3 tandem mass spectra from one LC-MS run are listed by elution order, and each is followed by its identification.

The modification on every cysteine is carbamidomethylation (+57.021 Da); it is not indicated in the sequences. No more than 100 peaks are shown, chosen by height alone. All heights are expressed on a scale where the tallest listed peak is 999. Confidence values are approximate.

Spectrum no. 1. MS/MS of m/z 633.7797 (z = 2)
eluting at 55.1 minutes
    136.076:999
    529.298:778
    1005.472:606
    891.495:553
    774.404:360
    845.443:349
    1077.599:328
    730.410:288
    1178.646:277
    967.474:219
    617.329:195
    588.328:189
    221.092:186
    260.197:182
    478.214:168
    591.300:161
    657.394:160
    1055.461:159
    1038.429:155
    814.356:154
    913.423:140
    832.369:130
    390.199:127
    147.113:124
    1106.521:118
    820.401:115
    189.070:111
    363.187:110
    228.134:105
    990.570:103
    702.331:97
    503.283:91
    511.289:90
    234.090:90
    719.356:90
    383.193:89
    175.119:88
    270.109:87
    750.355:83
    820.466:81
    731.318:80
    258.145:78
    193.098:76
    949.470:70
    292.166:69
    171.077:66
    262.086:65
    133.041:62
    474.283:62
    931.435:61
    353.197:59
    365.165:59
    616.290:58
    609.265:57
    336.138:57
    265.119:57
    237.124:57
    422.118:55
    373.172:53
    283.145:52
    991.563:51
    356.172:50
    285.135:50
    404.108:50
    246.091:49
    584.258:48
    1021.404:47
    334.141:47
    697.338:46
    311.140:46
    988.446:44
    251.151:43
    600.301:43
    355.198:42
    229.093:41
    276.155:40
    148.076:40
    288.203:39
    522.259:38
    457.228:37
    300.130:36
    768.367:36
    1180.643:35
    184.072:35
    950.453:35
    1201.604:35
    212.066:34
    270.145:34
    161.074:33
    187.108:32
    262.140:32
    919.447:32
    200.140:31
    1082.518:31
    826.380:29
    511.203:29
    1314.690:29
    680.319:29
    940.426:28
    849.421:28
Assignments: y1 +R 175.119, y2 +I 288.203, y3 +W 474.283, y4 +N 588.328, y5 +W 774.404, y6 +A 845.443, y7 +C 1005.472, y8 +T 1106.521, b2 +CT 262.086, b3 +C 422.118, y7-NH3 988.446, b3-H2O 404.108, a1 133.041, a2 234.090
Likeliest peptide: CTCAWNWIR
Confidence: confident, 99%
Chemical formula: C55H79N17O14S2
Explained intensity: 19%
Apparently also in the isolation window: NNAFHIEGGDILNINEK (3+, m/z 633.31): y1 147.113, b2 229.093, y2 276.155, b3 300.130, y3 390.199, y4 503.283, b5 584.258, y5 617.329, b6 697.338, y6 730.410, b7 826.380, b9 940.426, b10 1055.461, y11 1201.604, y12 1314.690

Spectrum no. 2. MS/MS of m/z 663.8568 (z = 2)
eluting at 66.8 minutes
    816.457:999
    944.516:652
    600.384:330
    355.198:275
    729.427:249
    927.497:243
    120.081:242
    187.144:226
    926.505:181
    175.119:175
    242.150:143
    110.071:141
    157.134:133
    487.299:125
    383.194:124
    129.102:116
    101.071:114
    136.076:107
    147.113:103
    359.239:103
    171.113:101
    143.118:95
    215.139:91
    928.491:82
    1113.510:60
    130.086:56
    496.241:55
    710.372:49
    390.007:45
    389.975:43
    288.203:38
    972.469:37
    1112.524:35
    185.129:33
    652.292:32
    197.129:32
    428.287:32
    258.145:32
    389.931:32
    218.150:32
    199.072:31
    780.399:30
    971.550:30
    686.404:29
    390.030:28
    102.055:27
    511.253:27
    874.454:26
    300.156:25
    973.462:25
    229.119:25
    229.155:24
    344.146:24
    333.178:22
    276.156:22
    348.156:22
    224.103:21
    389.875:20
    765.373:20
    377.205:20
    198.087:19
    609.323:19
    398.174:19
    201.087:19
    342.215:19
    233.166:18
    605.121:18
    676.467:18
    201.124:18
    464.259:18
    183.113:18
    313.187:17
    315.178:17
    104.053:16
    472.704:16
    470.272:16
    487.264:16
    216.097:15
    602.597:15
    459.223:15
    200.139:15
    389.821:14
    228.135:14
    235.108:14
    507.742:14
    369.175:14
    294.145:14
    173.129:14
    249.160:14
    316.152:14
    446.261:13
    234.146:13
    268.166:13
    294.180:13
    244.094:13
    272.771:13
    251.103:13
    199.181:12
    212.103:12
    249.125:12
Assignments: y1 +R 175.119, y2 +L 288.203, y3 +A 359.239, y4 +Q 487.299, y5 +L 600.384, y6 +E 729.427, y7 +S 816.457, y8 +Q 944.516, b2 +(-17.03)-QS 199.072, b4 +AI 383.194, b5 +Q 511.253, y3-NH3 342.215, y4-NH3 470.272, y8-H2O 926.505, y8-NH3 927.497, a4 355.198, internal-AI-CO 157.134, internal-AI 185.129, internal-QS-H2O 198.087, internal-QS 216.097, internal-IQ 242.150, internal-AIQ 313.187, imm(Q) 101.071, imm(E) 102.055
Likeliest peptide: (-17.03)-QSAIQSELQALR
Confidence: confident, 98%
Chemical formula: C56H95N17O20
Explained intensity: 59%

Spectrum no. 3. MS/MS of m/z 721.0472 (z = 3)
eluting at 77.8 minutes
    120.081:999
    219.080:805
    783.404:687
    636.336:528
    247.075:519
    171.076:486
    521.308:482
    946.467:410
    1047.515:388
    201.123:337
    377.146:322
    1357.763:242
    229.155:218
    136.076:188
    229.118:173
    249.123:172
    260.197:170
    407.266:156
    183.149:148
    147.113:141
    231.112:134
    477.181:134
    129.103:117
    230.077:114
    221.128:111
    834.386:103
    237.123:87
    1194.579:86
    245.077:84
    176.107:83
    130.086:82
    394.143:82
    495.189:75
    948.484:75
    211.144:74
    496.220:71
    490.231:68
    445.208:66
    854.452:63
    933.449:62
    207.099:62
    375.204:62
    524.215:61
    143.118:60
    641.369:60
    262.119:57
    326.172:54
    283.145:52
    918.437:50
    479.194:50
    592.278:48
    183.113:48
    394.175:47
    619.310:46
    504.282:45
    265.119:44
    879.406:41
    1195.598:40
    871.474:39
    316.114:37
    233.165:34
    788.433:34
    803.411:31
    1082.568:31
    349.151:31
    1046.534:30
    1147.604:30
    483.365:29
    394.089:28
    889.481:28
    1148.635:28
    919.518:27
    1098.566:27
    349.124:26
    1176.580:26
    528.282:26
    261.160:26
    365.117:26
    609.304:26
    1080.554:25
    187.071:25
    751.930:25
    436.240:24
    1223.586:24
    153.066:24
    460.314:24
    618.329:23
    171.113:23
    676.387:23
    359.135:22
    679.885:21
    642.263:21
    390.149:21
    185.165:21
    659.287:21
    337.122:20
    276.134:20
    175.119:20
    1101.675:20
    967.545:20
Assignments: y1 +K 147.113, y2 +I 260.197, y4 +SL 460.314, y6 +TD 676.387, y8 +KD 919.518, y12 1357.763, b2 +DL 229.118, y1-H2O 129.103, y1-NH3 130.086, a2 201.123, imm(F) 120.081
Likeliest peptide: DLADEFLPIDLKDTDSLIK
Confidence: probable, 90%
Chemical formula: C97H157N21O34
Explained intensity: 21%

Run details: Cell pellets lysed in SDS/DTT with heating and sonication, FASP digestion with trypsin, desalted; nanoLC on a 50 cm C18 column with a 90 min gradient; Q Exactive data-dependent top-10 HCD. Sample conditions: organism: Treponema phagedenis; material: cell pellet. Digestion was done with trypsin. The instrument was Q Exactive.